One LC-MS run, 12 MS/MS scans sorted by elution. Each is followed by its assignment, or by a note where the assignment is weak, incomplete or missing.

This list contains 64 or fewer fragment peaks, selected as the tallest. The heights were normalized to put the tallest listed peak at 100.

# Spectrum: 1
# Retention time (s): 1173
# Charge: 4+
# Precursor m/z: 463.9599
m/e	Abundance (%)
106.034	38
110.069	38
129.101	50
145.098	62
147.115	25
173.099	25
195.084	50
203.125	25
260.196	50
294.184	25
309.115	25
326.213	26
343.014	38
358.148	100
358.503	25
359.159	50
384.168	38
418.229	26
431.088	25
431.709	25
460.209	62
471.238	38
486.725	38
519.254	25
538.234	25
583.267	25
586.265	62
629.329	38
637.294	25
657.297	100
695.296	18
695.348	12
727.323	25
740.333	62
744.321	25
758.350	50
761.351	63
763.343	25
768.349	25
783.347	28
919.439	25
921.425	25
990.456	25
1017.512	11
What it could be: unassigned

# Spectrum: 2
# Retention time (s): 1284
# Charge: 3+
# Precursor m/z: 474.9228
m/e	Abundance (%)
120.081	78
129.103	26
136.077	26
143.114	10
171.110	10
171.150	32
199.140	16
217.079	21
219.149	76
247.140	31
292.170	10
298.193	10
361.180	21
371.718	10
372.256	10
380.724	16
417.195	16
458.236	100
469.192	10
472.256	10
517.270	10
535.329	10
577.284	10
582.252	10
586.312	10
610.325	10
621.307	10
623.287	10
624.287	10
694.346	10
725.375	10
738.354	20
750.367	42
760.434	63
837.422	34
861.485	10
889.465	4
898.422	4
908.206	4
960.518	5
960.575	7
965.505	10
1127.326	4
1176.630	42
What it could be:
  FVDTVTPQYKPK, probability 50%
  none of these, probability 50%
Annotated peaks: imm(F) = 120.081, a2+ = 219.149, y6+ = 760.434, y10+ = 1176.630, b2+ = 247.140, y1-H2O+ = 129.103, imm(Y) = 136.077, y6++ = 380.724, y3+ = 372.256, y4+ = 535.329, y7+ = 861.485

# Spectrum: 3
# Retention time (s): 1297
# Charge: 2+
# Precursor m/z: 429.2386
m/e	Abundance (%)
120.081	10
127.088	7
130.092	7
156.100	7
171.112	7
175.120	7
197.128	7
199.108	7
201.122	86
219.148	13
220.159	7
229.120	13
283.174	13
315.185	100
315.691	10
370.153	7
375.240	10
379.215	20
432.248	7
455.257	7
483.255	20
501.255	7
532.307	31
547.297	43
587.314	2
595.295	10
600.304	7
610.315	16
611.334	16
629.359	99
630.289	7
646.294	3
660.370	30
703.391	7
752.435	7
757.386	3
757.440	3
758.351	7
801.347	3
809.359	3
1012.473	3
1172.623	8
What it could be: no reliable match

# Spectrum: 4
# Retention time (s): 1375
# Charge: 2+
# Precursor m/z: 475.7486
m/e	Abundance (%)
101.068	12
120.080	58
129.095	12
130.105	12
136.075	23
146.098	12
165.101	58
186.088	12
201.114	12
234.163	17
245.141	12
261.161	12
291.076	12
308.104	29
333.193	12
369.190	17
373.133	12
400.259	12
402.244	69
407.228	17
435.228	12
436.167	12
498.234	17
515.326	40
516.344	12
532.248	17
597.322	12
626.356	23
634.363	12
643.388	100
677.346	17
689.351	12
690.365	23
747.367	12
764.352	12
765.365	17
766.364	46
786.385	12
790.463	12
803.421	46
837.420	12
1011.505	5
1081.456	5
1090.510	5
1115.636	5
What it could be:
  FC[Carbamidomethyl]QILNR, probability 80%
  none of these, probability 20%
Annotated peaks: y5+ = 643.388, y3+ = 402.244, imm(F) = 120.080, y6+ = 803.421, y4+ = 515.326, b2+ = 308.104, y5-NH3+ = 626.356, b3+ = 436.167, y6-NH3+ = 786.385

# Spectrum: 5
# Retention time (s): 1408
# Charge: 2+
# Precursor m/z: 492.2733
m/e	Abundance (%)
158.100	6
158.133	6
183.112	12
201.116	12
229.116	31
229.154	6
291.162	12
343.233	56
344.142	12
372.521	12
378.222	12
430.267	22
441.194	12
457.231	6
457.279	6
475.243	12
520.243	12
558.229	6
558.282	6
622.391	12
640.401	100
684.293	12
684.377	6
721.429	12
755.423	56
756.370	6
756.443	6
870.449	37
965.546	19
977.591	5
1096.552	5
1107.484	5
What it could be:
  LDDPISPVK, probability 99%
Bonds covered: 6 of 8
Source protein: Guanine nucleotide-binding protein-like NSN1 (LOC101490797, A0A3Q7XJ82)
Annotated peaks: y6+ = 640.401, y3+ = 343.233, y7+ = 755.423, y8+ = 870.449, b2+ = 229.116, y4+ = 430.267, b3+ = 344.142, b4+ = 441.194, y6-H2O+ = 622.391, y2-NH3+ = 229.154

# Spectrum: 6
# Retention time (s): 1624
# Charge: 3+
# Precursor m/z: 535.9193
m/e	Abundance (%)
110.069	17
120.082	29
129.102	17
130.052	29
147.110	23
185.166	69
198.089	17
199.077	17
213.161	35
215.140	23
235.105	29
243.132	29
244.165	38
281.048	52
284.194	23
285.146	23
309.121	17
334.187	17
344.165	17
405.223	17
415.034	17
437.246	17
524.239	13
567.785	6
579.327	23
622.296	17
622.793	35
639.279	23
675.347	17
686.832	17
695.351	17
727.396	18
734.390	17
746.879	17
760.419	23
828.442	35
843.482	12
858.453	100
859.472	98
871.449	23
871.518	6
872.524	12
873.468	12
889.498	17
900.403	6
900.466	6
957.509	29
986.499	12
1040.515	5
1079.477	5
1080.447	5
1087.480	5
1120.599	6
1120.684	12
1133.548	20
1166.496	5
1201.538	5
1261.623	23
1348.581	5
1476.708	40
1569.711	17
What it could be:
  [Acetyl]-SSQQFDHGVHFFK, probability 75%
  none of these, probability 25%
Annotated peaks: y12+ = 1476.708, y10-NH3++ = 622.793, imm(F) = 120.082, b1+ = 130.052, y1+ = 147.110, y7+ = 871.449, y10+ = 1261.623, y9+ = 1133.548, imm(H) = 110.069, y1-H2O+ = 129.102, y10-H2O++ = 622.296, y11-NH3++ = 686.832, y11++ = 695.351, y6+ = 734.390, y8+ = 986.499

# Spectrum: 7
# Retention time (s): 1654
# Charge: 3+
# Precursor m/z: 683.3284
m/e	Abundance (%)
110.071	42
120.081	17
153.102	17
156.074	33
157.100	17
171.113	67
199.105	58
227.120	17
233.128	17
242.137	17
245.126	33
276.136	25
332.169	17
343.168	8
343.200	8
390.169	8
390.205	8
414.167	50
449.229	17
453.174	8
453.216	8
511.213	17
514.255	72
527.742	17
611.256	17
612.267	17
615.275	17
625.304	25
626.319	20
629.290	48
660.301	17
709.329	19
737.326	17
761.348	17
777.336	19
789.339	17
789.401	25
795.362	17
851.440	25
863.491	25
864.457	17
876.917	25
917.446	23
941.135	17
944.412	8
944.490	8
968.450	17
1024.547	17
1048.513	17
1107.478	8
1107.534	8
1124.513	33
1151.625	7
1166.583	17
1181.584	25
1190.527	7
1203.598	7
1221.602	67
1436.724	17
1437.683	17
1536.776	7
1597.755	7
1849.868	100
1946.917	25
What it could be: unidentified

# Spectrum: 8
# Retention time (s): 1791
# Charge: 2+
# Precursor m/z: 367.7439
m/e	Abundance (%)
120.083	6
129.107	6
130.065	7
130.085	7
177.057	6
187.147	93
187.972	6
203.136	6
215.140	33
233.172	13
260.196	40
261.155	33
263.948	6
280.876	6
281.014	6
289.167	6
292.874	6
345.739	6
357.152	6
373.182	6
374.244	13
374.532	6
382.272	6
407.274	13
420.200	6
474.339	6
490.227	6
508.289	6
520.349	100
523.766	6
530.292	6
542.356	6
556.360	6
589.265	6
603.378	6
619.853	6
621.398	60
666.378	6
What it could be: unidentified

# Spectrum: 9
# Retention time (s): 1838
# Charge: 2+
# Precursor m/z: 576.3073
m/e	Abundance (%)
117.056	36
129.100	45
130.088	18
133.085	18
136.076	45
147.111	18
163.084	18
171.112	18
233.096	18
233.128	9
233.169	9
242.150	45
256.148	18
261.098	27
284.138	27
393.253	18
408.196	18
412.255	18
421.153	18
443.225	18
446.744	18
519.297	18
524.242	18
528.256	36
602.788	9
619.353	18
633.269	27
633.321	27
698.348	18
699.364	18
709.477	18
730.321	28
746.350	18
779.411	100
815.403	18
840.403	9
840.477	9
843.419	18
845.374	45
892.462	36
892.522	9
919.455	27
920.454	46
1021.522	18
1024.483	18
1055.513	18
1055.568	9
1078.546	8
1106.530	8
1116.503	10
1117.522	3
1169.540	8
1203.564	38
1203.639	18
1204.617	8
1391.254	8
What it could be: no peptide assigned

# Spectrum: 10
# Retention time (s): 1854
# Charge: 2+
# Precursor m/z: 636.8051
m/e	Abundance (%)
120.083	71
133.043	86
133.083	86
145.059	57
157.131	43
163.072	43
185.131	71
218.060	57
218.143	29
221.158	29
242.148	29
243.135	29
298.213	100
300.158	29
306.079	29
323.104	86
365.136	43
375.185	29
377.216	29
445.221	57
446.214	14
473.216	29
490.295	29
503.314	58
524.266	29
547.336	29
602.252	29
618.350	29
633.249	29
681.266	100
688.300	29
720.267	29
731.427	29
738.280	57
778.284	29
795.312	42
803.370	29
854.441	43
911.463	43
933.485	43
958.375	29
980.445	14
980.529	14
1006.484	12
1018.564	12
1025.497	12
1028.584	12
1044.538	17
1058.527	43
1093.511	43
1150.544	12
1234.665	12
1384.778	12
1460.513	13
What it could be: no confident match

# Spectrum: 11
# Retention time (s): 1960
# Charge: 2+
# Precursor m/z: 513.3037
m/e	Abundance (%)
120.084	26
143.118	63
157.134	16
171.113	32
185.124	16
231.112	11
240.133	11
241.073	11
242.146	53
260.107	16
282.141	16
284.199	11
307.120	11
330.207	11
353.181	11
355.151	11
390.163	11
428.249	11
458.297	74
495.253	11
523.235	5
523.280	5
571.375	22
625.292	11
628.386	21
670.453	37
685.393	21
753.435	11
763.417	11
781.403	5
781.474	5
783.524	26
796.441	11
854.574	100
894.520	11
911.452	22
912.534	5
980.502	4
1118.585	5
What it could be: unknown

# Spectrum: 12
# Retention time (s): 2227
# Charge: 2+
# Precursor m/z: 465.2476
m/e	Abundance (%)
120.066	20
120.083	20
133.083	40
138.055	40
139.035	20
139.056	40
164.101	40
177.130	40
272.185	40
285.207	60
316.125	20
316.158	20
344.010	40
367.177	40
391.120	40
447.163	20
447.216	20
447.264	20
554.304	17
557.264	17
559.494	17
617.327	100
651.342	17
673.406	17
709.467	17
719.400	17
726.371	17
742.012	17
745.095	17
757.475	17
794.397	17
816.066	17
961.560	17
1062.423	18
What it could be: none found

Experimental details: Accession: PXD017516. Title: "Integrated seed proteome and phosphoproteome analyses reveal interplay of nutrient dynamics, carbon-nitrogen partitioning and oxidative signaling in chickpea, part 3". The sample was sourced from Cicer arietinum. Phenol extraction with methanolic ammonium acetate precipitation, TFE-based in-solution trypsin digestion, TiO2 phosphopeptide enrichment; LC-MS/MS on TripleTOF 6600. The digestion used trypsin. Measurements were performed with TripleTOF 6600 as the instrument.